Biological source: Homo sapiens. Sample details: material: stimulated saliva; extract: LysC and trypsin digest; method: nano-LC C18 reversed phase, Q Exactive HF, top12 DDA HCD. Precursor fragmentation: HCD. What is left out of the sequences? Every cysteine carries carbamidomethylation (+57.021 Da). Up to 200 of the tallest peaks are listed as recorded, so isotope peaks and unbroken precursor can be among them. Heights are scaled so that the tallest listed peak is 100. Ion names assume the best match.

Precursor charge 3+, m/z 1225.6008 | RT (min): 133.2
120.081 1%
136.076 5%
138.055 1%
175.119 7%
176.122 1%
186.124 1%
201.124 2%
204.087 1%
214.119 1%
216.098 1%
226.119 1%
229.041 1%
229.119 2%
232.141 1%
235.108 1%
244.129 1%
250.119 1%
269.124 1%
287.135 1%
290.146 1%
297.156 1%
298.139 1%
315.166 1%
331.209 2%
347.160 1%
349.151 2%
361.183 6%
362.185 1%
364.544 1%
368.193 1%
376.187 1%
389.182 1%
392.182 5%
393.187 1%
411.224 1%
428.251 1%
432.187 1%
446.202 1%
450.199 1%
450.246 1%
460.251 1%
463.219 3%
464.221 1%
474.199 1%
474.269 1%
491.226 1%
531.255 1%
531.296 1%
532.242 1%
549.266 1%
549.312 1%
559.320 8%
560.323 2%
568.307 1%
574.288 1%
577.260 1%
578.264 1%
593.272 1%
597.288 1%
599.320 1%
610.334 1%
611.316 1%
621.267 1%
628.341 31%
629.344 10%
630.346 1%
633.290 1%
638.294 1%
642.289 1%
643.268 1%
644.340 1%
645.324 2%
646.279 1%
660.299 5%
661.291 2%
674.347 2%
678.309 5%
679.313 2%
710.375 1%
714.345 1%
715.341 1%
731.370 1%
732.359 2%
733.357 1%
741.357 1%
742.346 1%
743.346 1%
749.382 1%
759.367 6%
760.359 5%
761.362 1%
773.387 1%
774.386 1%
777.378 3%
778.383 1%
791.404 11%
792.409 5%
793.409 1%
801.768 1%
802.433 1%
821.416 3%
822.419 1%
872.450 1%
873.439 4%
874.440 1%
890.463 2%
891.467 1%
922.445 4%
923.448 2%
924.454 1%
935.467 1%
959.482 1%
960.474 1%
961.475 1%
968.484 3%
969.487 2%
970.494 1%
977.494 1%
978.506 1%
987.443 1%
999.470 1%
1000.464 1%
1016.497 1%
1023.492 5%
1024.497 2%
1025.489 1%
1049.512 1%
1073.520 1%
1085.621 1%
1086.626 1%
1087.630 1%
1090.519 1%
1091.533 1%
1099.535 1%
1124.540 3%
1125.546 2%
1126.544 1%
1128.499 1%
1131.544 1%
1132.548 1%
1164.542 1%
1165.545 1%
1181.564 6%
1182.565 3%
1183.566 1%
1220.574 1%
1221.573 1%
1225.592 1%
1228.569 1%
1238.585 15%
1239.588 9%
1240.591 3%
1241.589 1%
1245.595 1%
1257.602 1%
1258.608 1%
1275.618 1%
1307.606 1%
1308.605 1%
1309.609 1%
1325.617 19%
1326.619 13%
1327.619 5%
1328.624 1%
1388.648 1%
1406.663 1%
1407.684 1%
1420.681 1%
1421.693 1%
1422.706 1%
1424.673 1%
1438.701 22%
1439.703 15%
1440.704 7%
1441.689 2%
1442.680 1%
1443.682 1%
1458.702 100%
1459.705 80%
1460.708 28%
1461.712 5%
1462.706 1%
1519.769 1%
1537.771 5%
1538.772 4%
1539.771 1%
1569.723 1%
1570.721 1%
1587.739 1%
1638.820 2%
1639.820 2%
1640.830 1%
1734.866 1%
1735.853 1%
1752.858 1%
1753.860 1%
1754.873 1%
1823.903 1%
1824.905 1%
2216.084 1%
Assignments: [(175.119, "y1"), (290.146, "y2"), (361.183, "y3"), (474.269, "y4"), (628.341, "y6"), (791.404, "y7"), (922.445, "y8"), (1023.492, "y9"), (1124.540, "y10"), (1181.564, "y11"), (1238.585, "y12"), (1325.617, "y13"), (1438.701, "y14"), (1537.771, "y15"), (1638.820, "y16"), (1752.858, "y17"), (1823.903, "y18"), (315.166, "b3"), (446.202, "b4"), (610.334, "y6-H2O"), (611.316, "y6-NH3"), (774.386, "y7-NH3"), (1164.542, "y11-NH3"), (1220.574, "y12-H2O"), (1307.606, "y13-H2O"), (1420.681, "y14-H2O"), (1519.769, "y15-H2O"), (1099.535, "y21-NH3 2+"), (297.156, "b3-H2O"), (298.139, "b3-NH3"), (201.124, "int SI"), (216.098, "int NT"), (229.119, "int DI"), (235.108, "int YA"), (244.129, "int KD"), (269.124, "int ANT-H2O"), (287.135, "int ANT"), (349.151, "int YAN"), (392.182, "int DLY"), (428.251, "int NTVL"), (450.199, "int YANT"), (463.219, "int DLYA"), (136.076, "imm. Y"), (176.122, "y1 isotope"), (362.185, "y3 isotope"), (393.187, "int DLY isotope"), (464.221, "int DLYA isotope"), (629.344, "y6 isotope"), (630.346, "y6 2nd isotope"), (792.409, "y7 isotope"), (793.409, "y7 2nd isotope"), (923.448, "y8 isotope"), (924.454, "y8 2nd isotope"), (1024.497, "y9 isotope"), (1125.546, "y10 isotope"), (1126.544, "y10 2nd isotope"), (1165.545, "y11-NH3 isotope"), (1182.565, "y11 isotope"), (1183.566, "y11 2nd isotope"), (1221.573, "y12-H2O isotope"), (1239.588, "y12 isotope"), (1240.591, "y12 2nd isotope"), (1241.589, "y12 3rd isotope"), (1308.605, "y13-H2O isotope"), (1309.609, "y13-H2O 2nd isotope"), (1326.619, "y13 isotope"), (1327.619, "y13 2nd isotope"), (1328.624, "y13 3rd isotope"), (1421.693, "y14-H2O isotope"), (1422.706, "y14-H2O 2nd isotope"), (1439.703, "y14 isotope"), (1440.704, "y14 2nd isotope"), (1538.772, "y15 isotope"), (1539.771, "y15 2nd isotope"), (1639.820, "y16 isotope"), (1640.830, "y16 2nd isotope"), (1753.860, "y17 isotope"), (1754.873, "y17 2nd isotope"), (1824.905, "y18 isotope")]
Top candidate: NSIMKCDVDIRKDLYANTVLSGGTTMYPGIADR
Conf.: 0.90
Chemical formula: C156H256N44O52S3
Calculated mass: 3673.7902 Da
Precursor error: -2.6 ppm
Bonds covered: 19 of 32
Observed mass: 3673.781 Da
Residues the ladder does not order: N1-I3, K5-Y15, P28-G29